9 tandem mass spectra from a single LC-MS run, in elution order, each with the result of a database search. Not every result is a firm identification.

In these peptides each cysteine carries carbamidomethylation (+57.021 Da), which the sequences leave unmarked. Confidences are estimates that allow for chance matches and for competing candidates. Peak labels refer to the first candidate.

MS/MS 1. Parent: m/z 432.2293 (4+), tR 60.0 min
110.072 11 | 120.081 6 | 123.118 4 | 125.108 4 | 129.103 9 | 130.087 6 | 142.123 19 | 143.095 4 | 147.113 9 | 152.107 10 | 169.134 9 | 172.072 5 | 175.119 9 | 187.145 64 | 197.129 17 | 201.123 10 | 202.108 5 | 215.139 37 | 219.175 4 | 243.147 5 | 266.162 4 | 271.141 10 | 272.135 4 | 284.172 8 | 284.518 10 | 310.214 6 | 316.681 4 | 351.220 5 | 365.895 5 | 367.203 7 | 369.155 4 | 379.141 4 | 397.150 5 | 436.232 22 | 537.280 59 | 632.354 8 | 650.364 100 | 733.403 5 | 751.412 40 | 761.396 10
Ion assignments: none
Sequence: unidentified

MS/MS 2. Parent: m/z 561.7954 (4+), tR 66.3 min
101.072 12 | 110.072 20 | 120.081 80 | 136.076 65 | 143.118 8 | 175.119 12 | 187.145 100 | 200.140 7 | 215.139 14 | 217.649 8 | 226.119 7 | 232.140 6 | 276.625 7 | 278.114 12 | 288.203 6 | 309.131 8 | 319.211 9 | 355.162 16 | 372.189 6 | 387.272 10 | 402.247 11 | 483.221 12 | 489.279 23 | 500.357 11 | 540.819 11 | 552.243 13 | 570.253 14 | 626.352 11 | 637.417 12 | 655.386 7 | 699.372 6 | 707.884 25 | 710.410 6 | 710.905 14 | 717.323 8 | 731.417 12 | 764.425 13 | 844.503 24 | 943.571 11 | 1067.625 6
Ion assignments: 101.072 (Imm-Q); 110.072 (Imm-H); 120.081 (Imm-F); 136.076 (Imm-Y); 175.119 (y1); 226.119 (b3); 232.140 (y2); 309.131 (internal GNH); 355.162 (b4); 402.247 (y4); 483.221 (b5); 489.279 (y5); 540.819 (y9(2+)); 552.243 (b6-H2O); 570.253 (b6); 626.352 (y11(2+)); 699.372 (y12-NH3(2+)); 707.884 (y12(2+)); 717.323 (b7); 731.417 (y6); 764.425 (y13(2+)); 844.503 (y7); 943.571 (y8)
Sequence: PGAEQSFLYGNHVLK[+114.0429]SGLGR (confident)

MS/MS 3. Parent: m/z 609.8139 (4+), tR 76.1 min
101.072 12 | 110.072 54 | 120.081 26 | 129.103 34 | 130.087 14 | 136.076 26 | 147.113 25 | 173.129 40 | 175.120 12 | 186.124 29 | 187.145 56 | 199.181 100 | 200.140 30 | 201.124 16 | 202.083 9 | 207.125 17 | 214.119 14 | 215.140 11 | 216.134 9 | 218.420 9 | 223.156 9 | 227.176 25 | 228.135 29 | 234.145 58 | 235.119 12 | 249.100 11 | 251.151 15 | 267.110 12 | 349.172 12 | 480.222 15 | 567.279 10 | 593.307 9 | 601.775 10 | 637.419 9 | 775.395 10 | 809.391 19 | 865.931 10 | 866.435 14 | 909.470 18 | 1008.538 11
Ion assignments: 101.072 (Imm-Q); 110.072 (Imm-H); 120.081 (Imm-F); 129.103 (y1-H2O); 130.087 (y1-NH3); 147.113 (y1); 173.129 (internal LS-CO); 186.124 (internal NV-CO); 187.145 (internal TL-CO); 199.181 (a2); 200.140 (internal LN-CO); 201.124 (internal LS); 207.125 (internal PH-CO); 214.119 (internal NV); 215.140 (internal TL); 216.134 (y2-H2O); 223.156 (internal HL-CO); 227.176 (b2); 228.135 (internal LN); 234.145 (y2); 235.119 (internal PH); 249.100 (internal EH-H2O); 251.151 (internal HL); 267.110 (internal EH); 349.172 (y3); 480.222 (internal NVEH); 567.279 (y5); 809.391 (y15(2+)); 865.931 (y16(2+)); 866.435 (y16(2+) M+1); 909.470 (y8); 1008.538 (y9)
Sequence: LLNVEHLSAGCPHVTLQFADSK (fairly confident)

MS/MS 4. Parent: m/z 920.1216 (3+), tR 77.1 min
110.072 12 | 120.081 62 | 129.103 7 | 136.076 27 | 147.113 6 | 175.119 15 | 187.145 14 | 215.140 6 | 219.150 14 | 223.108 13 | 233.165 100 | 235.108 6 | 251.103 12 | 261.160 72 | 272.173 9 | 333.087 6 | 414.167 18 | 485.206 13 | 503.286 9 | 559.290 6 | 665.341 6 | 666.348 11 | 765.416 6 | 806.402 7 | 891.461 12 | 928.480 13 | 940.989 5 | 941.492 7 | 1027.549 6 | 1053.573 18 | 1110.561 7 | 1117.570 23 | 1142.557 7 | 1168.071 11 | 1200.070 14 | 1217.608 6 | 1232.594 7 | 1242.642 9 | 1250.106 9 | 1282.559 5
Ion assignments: 110.072 (Imm-H); 120.081 (Imm-F); 175.119 (y1); 187.145 (internal TL-CO); 215.140 (internal TL); 233.165 (a2); 261.160 (b2); 333.087 (internal N[+0.9840]GC); 559.290 (y9(2+)); 806.402 (y12(2+)); 940.989 (y15(2+)); 941.492 (y15(2+) M+1); 1053.573 (y9-CH4SO); 1110.561 (y18-CH4SO(2+)); 1117.570 (y9); 1142.557 (y18(2+)); 1168.071 (y19-CH4SO(2+)); 1200.070 (y19(2+)); 1232.594 (y10)
Sequence: IFVN[+0.9840]GCWVGIHK[+114.0429]DPEQLM[+15.9949]NTLR (fairly confident)

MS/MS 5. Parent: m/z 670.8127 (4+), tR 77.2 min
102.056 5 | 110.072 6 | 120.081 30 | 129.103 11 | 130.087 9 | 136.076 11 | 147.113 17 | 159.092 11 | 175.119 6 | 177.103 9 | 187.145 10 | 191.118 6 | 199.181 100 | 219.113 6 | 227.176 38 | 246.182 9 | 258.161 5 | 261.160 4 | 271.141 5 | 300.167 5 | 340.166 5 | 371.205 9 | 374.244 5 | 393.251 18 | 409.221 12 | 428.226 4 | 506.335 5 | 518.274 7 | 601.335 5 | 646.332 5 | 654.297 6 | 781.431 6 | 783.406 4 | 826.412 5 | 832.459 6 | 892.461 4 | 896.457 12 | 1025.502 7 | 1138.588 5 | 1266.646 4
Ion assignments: 102.056 (Imm-E); 110.072 (Imm-H); 129.103 (y1-H2O); 130.087 (y1-NH3); 136.076 (Imm-Y); 147.113 (y1); 159.092 (Imm-W); 654.297 (y10(2+))
Sequence: GSEN[+0.9840]GVSK[+114.0429]DVWVYDTLHEEWSK (tentative); alternatively GSENGVSK[+114.0429]DVWVYDTLHEEWSK at M+1 (doubtful); alternatively IWMDDVACKGTEETIFRCSFSK (doubtful)

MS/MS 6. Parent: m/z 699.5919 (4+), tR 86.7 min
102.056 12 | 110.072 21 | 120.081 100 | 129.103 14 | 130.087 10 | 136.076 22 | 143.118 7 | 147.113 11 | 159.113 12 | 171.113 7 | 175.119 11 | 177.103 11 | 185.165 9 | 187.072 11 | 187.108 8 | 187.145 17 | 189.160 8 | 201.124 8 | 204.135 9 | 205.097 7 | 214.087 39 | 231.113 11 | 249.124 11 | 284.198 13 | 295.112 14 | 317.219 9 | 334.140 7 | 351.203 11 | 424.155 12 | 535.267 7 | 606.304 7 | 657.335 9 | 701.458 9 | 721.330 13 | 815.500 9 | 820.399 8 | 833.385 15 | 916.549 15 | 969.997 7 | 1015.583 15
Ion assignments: 102.056 (Imm-E); 110.072 (Imm-H); 120.081 (Imm-F); 129.103 (y1-H2O); 130.087 (y1-NH3); 136.076 (Imm-Y); 147.113 (y1); 177.103 (internal FG-CO); 187.108 (y2-NH3); 201.124 (internal VT); 204.135 (y2); 205.097 (internal FG); 231.113 (b2-CH4SO); 295.112 (b2); 351.203 (y3); 424.155 (b3); 833.385 (y7)
Sequence: FM[+15.9949]EFVSVSVTHPELK[+114.0429]VGDYFFGK at M+2 (leaning)

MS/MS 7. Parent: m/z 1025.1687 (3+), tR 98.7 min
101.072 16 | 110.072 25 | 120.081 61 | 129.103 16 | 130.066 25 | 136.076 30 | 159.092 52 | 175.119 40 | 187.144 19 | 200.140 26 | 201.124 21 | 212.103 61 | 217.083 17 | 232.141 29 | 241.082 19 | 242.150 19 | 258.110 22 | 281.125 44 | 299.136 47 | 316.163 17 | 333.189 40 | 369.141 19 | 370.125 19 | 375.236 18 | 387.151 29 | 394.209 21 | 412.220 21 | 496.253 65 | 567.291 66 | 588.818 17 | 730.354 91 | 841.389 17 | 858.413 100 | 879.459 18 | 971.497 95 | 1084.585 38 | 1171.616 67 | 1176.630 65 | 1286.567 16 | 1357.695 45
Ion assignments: 101.072 (a1); 136.076 (Imm-Y); 159.092 (Imm-W); 175.119 (y1); 201.124 (internal SL); 212.103 (internal PN); 232.141 (y2); 241.082 (b2-NH3); 242.150 (internal IQ); 258.110 (b2); 281.125 (internal PNS-H2O); 299.136 (internal PNS); 316.163 (y3-NH3); 333.189 (y3); 369.141 (b3-H2O); 370.125 (b3-NH3); 387.151 (b3); 412.220 (internal PNSL); 496.253 (y4); 567.291 (y5); 730.354 (y6); 841.389 (y7-NH3); 858.413 (y7); 971.497 (y8); 1084.585 (y9); 1171.616 (y10); 1286.567 (b10-NH3); 1357.695 (y11)
Sequence: QEEIK[+114.0429]M[+15.9949]EGVEPNSLWSLIQYAYTGR at M+2 (confident)

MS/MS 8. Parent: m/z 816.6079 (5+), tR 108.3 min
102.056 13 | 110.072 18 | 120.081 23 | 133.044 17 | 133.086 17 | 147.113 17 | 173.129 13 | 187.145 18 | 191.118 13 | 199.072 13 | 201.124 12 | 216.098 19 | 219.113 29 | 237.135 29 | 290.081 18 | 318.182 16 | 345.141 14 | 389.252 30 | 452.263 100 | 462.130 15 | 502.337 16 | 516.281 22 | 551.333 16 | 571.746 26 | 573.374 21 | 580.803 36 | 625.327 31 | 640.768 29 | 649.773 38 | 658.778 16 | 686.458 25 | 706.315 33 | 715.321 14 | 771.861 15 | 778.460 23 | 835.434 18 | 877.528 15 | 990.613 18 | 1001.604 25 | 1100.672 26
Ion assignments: 102.056 (Imm-E); 110.072 (Imm-H); 133.044 (Imm-C(cam)); 147.113 (y1); 173.129 (internal SI-CO); 201.124 (internal SI); 216.098 (internal SQ); 237.135 (b2); 290.081 (internal CE); 345.141 (internal SQE); 452.263 (y4); 462.130 (internal CEGD); 551.333 (y5); 571.746 (b9(2+)); 649.773 (b11-H2O(2+)); 658.778 (b11(2+)); 706.315 (b12-H2O(2+)); 715.321 (b12(2+)); 771.861 (b13(2+)); 778.460 (y7); 877.528 (y8); 990.613 (y9)
Sequence: VHMHM[+31.9898]VDLM[+15.9949]SSIICEGDTVSQELLDTVLVNLVPAHK (doubtful); alternatively VHM[+31.9898]HMVDLM[+15.9949]SSIICEGDTVSQELLDTVLVNLVPAHK (doubtful); alternatively VHM[+31.9898]HM[+15.9949]VDLMSSIICEGDTVSQELLDTVLVNLVPAHK (doubtful)
The doubt is over which residue is modified.

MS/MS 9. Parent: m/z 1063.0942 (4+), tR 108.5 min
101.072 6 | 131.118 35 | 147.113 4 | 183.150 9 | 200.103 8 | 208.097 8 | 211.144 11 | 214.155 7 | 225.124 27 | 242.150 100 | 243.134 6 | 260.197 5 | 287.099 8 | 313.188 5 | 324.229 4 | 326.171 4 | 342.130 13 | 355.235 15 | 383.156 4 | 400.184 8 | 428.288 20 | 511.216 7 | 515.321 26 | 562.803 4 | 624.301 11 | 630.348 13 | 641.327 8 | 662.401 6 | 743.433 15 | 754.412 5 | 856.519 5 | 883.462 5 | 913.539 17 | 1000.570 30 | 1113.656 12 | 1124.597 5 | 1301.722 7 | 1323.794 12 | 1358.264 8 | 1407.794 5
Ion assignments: 101.072 (Imm-Q); 147.113 (y1); 183.150 (internal LP-CO); 200.103 (internal AQ); 211.144 (internal LP); 214.155 (a2); 225.124 (b2-NH3); 242.150 (b2); 243.134 (internal LE); 260.197 (y2); 287.099 (internal N[+0.9840]GN); 313.188 (internal LAQ); 324.229 (internal PLL); 326.171 (internal DPL); 342.130 (internal PED); 355.235 (b3); 400.184 (internal LN[+0.9840]GN); 428.288 (y4); 515.321 (y5); 624.301 (b6-NH3); 630.348 (y6); 641.327 (b6); 662.401 (y13(2+)); 743.433 (y7); 754.412 (b7); 856.519 (y8); 913.539 (y9); 1000.570 (y10); 1113.656 (y11); 1124.597 (b10); 1323.794 (y13)
Sequence: LQLN[+0.9840]GNLQLELAQVLAQERPK[+114.0429]LPEDPLLSGLLDSPALK (leaning); alternatively LQLNGN[+0.9840]LQLELAQVLAQERPK[+114.0429]LPEDPLLSGLLDSPALK (doubtful)

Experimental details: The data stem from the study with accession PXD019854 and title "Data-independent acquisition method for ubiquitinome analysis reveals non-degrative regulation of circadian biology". Sample organism: Homo sapiens. Sample details: strain: U2OS; material: cells; treatment: MG132 (proteasome inhibitor); dose: 10 µM; time: 4 h; medium: DMEM with 10% fetal bovine serum; extract: diGly (K-ε-GG) antibody enrichment; fraction: pool P2. Cleaved with trypsin. The spectra come from Q Exactive, and fragmentation was by HCD.